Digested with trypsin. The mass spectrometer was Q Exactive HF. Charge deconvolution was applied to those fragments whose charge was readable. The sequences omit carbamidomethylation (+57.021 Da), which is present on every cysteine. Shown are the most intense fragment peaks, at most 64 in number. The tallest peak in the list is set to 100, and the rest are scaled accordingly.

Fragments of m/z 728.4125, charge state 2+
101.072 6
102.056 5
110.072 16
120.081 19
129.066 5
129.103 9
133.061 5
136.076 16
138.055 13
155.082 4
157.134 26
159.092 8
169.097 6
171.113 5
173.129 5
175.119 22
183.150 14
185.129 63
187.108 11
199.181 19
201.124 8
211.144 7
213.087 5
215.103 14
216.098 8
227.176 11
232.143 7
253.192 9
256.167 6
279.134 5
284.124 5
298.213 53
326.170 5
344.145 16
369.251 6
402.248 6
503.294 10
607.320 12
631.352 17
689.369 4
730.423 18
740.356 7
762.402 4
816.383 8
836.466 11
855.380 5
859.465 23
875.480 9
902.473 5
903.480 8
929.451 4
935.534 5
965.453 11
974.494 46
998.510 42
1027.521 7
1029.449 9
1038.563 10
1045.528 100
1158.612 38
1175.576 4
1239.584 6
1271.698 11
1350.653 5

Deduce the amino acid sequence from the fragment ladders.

The precursor has m/z 728.4125 and charge 2+, which gives a neutral mass of 1454.810 Da.

y series | from C-terminus | start H2O + H+ (19.018):
y1 175.119: +156.101 = R
y2 232.143: +57.024 = G
y4 402.248: +170.105 = a gap that could be A + V, or G + L/I
y5 503.294: +101.046 = T
y6 631.352: +128.058 = Q
y7 730.423: +99.071 = V
y8 859.465: +129.042 = E
y9 974.494: +115.029 = D
y10 1045.528: +71.034 = A
y11 1158.612: +113.084 = L/I
y12 1271.698: +113.086 = L/I
The whole peptide (MH+) lies 184.12 above the last y ion, matching a gap that could be A + L/I

b series read N-terminus first; origin at a proton (1.007):
b2 185.129: +184.122 = a gap that could be A + L/I
b3 298.213: +113.084 = L/I

The steps fix {184.122}LLADEVQT{170.105}GR, where a mass stands for residues that they leave open. Any L could be I.

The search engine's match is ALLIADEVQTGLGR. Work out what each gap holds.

Gap 184.122 -> AL (184.121)
Gap 170.105 -> GL (170.106)
Total: 1454.809 Da calculated, 1454.810 Da from the precursor.

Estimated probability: 0.99
Peak assignments: 1045.528 is y10, 185.129 is b2, 298.213 is b3, 974.494 is y9, 1158.612 is y11, 157.134 is a2, 859.465 is y8, 175.119 is y1, 199.181 is int. LL-CO, 730.423 is y7, 631.352 is y6, 344.145 is int. DEV, 1271.698 is y12, 227.176 is int. LL, 503.294 is y5, 1027.521 is y10-H2O, 232.143 is y2, 101.072 is imm. Q, 402.248 is y4, 171.113 is int. GL, 102.056 is imm. E